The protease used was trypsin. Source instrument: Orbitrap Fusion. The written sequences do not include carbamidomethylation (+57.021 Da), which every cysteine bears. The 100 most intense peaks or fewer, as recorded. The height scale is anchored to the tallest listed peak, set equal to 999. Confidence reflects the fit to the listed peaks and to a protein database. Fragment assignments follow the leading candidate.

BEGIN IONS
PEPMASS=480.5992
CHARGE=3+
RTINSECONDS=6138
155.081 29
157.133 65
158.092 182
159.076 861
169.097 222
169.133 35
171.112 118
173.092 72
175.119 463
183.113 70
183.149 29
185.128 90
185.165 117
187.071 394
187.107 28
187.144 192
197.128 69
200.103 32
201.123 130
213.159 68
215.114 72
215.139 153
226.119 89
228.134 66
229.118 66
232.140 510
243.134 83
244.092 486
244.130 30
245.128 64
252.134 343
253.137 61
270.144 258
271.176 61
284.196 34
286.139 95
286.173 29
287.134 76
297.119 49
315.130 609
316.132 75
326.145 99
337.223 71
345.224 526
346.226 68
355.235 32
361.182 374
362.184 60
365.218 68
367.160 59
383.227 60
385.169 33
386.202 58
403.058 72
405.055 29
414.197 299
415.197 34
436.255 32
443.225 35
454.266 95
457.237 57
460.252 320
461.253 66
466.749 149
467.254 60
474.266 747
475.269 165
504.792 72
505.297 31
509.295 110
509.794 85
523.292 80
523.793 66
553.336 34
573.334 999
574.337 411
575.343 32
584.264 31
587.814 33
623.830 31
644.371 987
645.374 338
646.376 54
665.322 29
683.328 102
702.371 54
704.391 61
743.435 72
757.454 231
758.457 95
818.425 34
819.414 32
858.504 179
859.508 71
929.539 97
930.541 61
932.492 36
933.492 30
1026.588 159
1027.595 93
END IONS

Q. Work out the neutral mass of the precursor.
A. 1438.776 Da, calculated as (m/z − 1.00728) × 3.

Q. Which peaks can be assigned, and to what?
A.
175.12,y1
232.14,y2
361.18,y3
474.27,y4
573.33,y5
644.37,y6
757.45,y7
858.50,y8
929.54,y9
1026.59,y10
187.07,b2
244.09,b3
315.13,b4
414.20,b5
683.33,b8
158.09,y1-NH3
215.11,y2-NH3
457.24,y4-NH3
504.79,y10-H2O++
297.12,b4-H2O
665.32,b8-H2O
159.08,a2
287.13,a4
386.20,a5
155.08,internal AT-H2O
157.13,internal IA-CO
169.10,internal PA
169.13,internal VP-CO
171.11,internal AV
173.09,internal AT
185.13,internal IA
185.17,internal VI-CO
187.14,internal TI-CO
197.13,internal VP
200.10,internal AGA
213.16,internal VI
215.14,internal TI
228.13,internal GAV
243.13,internal IE
252.13,internal PAT-H2O
270.14,internal PAT
284.20,internal IAV
286.17,internal ATI
383.23,internal PATI
553.34,internal PATIAV
253.14,internal PAT-H2O iso1
316.13,b4 iso1
362.18,y3 iso1
415.20,b5 iso1
475.27,y4 iso1
505.30,y10-H2O++ iso1
574.34,y5 iso1
575.34,y5 iso2
645.37,y6 iso1
646.38,y6 iso2
758.46,y7 iso1
859.51,y8 iso1
930.54,y9 iso1
1027.60,y10 iso1

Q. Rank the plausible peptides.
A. DAGAVPATIAVIEGR (99%)
Another precursor seems to contribute: IDKPLHGGNLEAVLDGLR (4+), giving b2 229.12, y3 345.22, b4 454.27, y4 460.25, y7 743.44, b9 932.49